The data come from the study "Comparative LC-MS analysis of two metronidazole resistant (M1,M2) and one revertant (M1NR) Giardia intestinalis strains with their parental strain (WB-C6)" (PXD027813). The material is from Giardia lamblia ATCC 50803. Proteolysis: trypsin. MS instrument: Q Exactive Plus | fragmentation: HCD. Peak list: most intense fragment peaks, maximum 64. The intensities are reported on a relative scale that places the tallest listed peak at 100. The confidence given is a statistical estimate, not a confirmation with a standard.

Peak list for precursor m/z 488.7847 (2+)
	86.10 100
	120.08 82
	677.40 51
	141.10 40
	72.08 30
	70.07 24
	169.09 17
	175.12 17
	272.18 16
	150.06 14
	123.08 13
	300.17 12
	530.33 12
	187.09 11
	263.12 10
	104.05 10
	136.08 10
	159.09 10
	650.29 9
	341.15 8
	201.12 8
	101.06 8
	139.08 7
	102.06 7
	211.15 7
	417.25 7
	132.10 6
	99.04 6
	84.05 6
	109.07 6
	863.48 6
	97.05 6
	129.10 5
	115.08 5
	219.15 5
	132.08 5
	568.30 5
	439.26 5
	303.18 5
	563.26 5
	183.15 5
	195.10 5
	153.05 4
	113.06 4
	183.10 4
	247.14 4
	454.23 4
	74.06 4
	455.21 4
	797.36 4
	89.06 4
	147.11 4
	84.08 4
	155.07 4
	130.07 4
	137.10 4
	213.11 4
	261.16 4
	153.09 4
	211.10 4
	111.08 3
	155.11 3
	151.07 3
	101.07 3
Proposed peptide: LWFLIER (prob. 0.99)
Mods: none | Calculated monoisotopic mass: 975.5542 Da | Error: +0.7 ppm | Matched intensity: 46% | Residues whose order the peaks leave open: I5-E6
Matched peaks: 175.12 = y1; 417.25 = y3; 530.33 = y4; 677.40 = y5; 863.48 = y6; 300.17 = b2; 272.18 = a2; 261.16 = internal FL; 84.05 = immonium E-H2O; 86.10 = immonium L/I; 102.06 = immonium E; 120.08 = immonium F; 159.09 = immonium W